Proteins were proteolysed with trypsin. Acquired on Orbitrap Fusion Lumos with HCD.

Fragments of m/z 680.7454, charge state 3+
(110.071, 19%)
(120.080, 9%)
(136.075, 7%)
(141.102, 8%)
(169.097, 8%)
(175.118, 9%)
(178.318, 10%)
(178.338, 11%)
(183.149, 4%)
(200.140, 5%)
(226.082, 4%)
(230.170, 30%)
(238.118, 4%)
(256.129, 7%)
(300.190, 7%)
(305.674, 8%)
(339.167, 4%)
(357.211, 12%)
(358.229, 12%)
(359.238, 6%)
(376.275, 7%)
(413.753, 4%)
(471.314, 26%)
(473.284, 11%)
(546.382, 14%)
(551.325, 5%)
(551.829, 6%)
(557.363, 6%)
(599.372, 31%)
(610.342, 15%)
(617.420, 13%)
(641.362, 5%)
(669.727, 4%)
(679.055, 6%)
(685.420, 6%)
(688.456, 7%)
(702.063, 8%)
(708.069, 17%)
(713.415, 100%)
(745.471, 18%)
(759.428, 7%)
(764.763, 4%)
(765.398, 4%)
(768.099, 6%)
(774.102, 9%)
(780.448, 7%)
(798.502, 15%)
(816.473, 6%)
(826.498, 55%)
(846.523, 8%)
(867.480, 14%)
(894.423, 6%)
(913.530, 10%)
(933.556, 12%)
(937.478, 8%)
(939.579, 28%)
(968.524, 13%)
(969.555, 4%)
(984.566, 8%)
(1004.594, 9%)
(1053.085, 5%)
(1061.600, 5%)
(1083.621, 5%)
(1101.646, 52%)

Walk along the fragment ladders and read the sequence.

The precursor ion at m/z 680.7454 carries charge 3+, so its neutral mass is 2039.214 Da.

y series from the C-terminal end, starting value H2O + H+ (19.018):
y? 546.382: +527.364 = residues not identified by this step
y? 617.420: +71.038 = A
y? 688.456: +71.036 = A
y? 745.471: +57.015 = G
y? 846.523: +101.052 = T
y? 933.556: +87.033 = S
y? 1004.594: +71.038 = A
y? 1101.646: +97.052 = P
Remainder from the last y ion to MH+: 938.58 = residues not identified by this step

b ions: N-terminus first, starting mass one proton (1.007):
b? 358.229: +357.222 = a gap that fits Q, or A + G, after taking off the terminal +229.16 (order open)
b? 471.314: +113.085 = L/I
b? 599.372: +128.058 = Q
b? 713.415: +114.043 = N
b? 826.498: +113.083 = L/I
b? 939.579: +113.081 = L/I

Reading, N- to C-terminus: [357.222 Da]LQNLLPASTGAA[527.364 Da] (unresolved stretches are given as masses). L = Leu or Ile.

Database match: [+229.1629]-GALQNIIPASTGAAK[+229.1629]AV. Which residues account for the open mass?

357.222: [+229.1629]-GA, 357.222 by calculation
527.364: K[+229.1629]AV, 527.363 by calculation
Calculated mass 2039.214 Da; observed 2039.214 Da.

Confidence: 99%
Annotation:
546.382 y3 +K[+229.1629]AV
617.420 y4 +A
688.456 y5 +A
745.471 y6 +G
846.523 y7 +T
933.556 y8 +S
1004.594 y9 +A
1101.646 y10 +P
551.325 y10²⁺
358.229 b2 +[+229.1629]-GA
471.314 b3 +L
599.372 b4 +Q
713.415 b5 +N
826.498 b6 +I
939.579 b7 +I
685.420 a5
798.502 a6
141.102 int PA-CO
169.097 int PA
238.118 int PAS-H2O
256.129 int PAS
557.363 int GAAK[+229.1629]
230.170 intact tag
551.829 y10²⁺+i